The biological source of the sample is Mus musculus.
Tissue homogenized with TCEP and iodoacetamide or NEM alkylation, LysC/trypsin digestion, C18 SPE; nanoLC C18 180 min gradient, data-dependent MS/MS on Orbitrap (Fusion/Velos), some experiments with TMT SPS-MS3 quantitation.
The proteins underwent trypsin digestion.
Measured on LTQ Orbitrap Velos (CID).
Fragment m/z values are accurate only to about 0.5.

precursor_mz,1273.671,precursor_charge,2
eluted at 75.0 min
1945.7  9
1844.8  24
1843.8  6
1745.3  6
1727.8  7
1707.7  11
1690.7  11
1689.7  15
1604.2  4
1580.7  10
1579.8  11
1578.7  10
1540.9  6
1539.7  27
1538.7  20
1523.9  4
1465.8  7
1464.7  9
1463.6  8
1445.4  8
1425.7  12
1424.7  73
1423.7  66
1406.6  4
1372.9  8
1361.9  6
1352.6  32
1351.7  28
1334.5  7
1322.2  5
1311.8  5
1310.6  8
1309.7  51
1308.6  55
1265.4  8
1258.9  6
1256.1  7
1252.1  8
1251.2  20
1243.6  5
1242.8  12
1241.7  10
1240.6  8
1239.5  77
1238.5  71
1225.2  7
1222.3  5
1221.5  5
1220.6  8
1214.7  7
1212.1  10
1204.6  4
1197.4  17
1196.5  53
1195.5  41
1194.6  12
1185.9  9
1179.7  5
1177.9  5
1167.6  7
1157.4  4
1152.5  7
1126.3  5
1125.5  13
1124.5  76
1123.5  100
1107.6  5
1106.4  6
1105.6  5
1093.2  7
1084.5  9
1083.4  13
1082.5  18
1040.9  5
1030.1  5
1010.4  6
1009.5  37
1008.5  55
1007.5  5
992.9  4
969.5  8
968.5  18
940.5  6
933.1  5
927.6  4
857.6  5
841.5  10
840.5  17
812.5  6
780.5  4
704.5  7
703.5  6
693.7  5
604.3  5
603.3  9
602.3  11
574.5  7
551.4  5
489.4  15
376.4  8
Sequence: [TMT6plex]-GAMITHQNIIN[Deamidated]DC[Nethylmaleimide]SGFIK[TMT6plex]
Match probability: 0.99
PTMs: a TMT 6/10/11-plex tag on the N-terminus, deamidation on N11, N-ethylmaleimide on C13 and a TMT 6/10/11-plex tag on K18
Molecular formula: C106[13C]8H182N26[15N]2O33S2
Bond coverage: 12 of 17
Protein: Long-chain-fatty-acid--CoA ligase 1 (Acsl1, P41216)
Protein's organism: Mus musculus
Neutral mass: 2545.327 Da
Peak identities:
ion	m/z
y1	376.4
y2	489.4
b4	602.3
b5	703.5
y5	780.5
a6	812.5
b6	840.5
b6 iso1	841.5
a7	940.5
b7	968.5
b7 iso1	969.5
y6	1008.5
y6 iso1	1009.5
b8	1082.5
b8 iso1	1083.4
y7-NH3	1106.4
y7-NH3 iso1	1107.6
y7	1123.5
y7 iso1	1124.5
a9	1167.6
b9	1195.5
y8-H2O	1220.6
y8	1238.5
p-NH3 2+	1265.4
b10	1308.6
b10 iso1	1309.7
y9	1351.7
b11-NH3	1406.6
b11	1423.7
b11 iso1	1424.7
y10	1464.7
y10 iso1	1465.8
b12	1538.7
y11	1578.7
y11 iso1	1579.8
y12-NH3	1689.7
y12-NH3 iso1	1690.7
y13	1843.8